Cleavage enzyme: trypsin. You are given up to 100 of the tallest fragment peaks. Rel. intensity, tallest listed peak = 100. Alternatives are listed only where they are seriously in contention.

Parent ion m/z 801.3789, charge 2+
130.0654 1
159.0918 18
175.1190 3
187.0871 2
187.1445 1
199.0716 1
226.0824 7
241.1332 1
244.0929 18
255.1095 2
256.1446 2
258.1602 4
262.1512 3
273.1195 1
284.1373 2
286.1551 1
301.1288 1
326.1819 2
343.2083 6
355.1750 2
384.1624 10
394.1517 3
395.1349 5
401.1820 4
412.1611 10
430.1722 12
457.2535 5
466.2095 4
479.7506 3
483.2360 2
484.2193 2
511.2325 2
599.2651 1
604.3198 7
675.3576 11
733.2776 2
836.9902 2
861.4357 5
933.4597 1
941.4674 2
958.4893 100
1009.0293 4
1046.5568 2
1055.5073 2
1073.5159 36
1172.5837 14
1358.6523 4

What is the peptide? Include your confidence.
{"ENWVDPWAFNPAR": "confident"}

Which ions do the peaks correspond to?
175.1190 is y1; 343.2083 is y3; 457.2535 is y4; 604.3198 is y5; 675.3576 is y6; 861.4357 is y7; 958.4893 is y8; 479.7506 is y8(2+); 1073.5159 is y9; 1172.5837 is y10; 1358.6523 is y11; 244.0929 is b2; 430.1722 is b3; 326.1819 is y3-NH3; 941.4674 is y8-NH3; 1055.5073 is y9-H2O; 226.0824 is b2-H2O; 412.1611 is b3-H2O; 511.2325 is b4-H2O; 256.1446 is internal PW-CO; 258.1602 is internal WV-CO; 284.1373 is internal PW; 286.1551 is internal WV; 301.1288 is internal NW; 355.1750 is internal PWA; 401.1820 is internal WVD; 159.0918 is immonium W

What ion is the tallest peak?
m/z 958.4893: y8, the last 8 residues (PWAFNPAR), charge 1+.

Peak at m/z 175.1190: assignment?
You are looking at y1 at m/z 175.1190, which corresponds to the last residue (R), charge 1+.

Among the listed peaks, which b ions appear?
b2 and b3.

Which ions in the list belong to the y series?
y1, y3, y4, y5, y6, y7, y8, y9, y10 and y11.